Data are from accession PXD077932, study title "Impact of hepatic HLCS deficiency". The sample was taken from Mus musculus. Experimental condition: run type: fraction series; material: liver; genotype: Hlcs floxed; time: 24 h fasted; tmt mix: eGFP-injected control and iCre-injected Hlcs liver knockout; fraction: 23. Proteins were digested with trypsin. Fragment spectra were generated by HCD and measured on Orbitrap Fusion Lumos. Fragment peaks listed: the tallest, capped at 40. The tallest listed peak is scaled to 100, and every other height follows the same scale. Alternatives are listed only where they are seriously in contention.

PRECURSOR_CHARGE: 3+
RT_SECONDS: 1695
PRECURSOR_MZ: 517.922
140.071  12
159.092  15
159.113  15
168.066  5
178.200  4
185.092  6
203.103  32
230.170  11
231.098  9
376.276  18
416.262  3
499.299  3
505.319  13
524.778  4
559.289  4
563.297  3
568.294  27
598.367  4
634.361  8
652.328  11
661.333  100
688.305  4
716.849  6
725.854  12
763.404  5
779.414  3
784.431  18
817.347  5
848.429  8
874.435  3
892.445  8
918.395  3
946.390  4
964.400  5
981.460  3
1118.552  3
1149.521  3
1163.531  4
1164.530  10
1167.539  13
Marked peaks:
159.092 → imm W
203.103 → a2
230.170 → cleaved tag
231.098 → b2
376.276 → y1
505.319 → y2
524.778 → y6^2+
559.289 → y7-H2O^2+
568.294 → y7^2+
634.361 → y3
652.328 → y8-H2O^2+
661.333 → y8^2+
716.849 → y9-H2O^2+
725.854 → y9^2+
763.404 → y4
874.435 → y5-H2O
892.445 → y5
918.395 → b7
1118.552 → y7-NH3
Leading candidate: TEWSREEEEK[+229.1629]
Reliability: 0.99
Mods: a TMT 6/10/11-plex tag on K10
Theoretical neutral mass: 1550.7416 Da
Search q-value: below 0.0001
Residues the ladder does not order: none